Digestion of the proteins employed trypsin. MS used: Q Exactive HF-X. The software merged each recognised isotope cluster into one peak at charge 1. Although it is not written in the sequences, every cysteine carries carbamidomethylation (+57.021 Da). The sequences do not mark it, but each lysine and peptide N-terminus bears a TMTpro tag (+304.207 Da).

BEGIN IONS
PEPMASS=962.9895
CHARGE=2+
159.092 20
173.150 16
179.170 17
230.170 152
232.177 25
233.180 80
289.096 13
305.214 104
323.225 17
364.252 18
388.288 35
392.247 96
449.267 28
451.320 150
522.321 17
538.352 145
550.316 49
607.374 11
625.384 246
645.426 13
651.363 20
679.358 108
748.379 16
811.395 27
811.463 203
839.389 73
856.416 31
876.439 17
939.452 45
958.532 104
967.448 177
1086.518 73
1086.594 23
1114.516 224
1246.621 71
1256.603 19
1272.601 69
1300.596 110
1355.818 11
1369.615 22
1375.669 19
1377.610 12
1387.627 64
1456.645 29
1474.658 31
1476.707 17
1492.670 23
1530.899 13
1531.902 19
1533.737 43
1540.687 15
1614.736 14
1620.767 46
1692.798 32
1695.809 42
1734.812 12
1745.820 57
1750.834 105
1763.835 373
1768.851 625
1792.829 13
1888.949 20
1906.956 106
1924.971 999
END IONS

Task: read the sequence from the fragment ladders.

With a charge of 2+, the precursor at m/z 962.9895 amounts to 1923.964 Da as a neutral molecule.

y fragments, read from the C-terminus, starting with one water and one proton (19.018):
y1 451.320: +432.302 = K(+304.21)
y2 538.352: +87.032 = S
y3 625.384: +87.032 = S
y4 811.463: +186.079 = W
y5 958.532: +147.069 = F
y6 1086.594: +128.062 = Q
y7 1246.621: +160.027 = C(+57.02)
y8 1375.669: +129.048 = E
y9 1476.707: +101.038 = T
y10 1533.737: +57.030 = G
Taking the last y ion from MH+ leaves 391.23 = S with the terminal +304.21

b ions in order from the N-terminus, measured from a proton (1.007):
b1 392.247: +391.240 = S with the terminal +304.21
b2 449.267: +57.020 = G
b3 550.316: +101.049 = T
b4 679.358: +129.042 = E
b5 839.389: +160.031 = C(+57.02)
b6 967.448: +128.059 = Q
b7 1114.516: +147.068 = F
b8 1300.596: +186.080 = W
b9 1387.627: +87.031 = S
b10 1474.658: +87.031 = S
Between the last b ion and the whole peptide (MH+ - H2O): 432.30 = K(+304.21)

Matched to SGTECQFWSSK, 1923.965 Da calc.

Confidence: 0.99
Annotated peaks: imm(W) at 159.092; intact tag at 305.214; a1 at 364.252; b1 at 392.247; b2 at 449.267; y1 at 451.320; a3 at 522.321; y2 at 538.352; b3 at 550.316; y3-H2O at 607.374; y3 at 625.384; a4 at 651.363; b4 at 679.358; a5 at 811.395; y4 at 811.463; b5 at 839.389; a6 at 939.452; y5 at 958.532; b6 at 967.448; a7 at 1086.518; y6 at 1086.594; b7 at 1114.516; y7 at 1246.621; a8 at 1272.601; b8 at 1300.596; b9-H2O at 1369.615; y8 at 1375.669; b9 at 1387.627; b10-H2O at 1456.645; b10 at 1474.658; y9 at 1476.707; y10 at 1533.737; precursor at 1924.971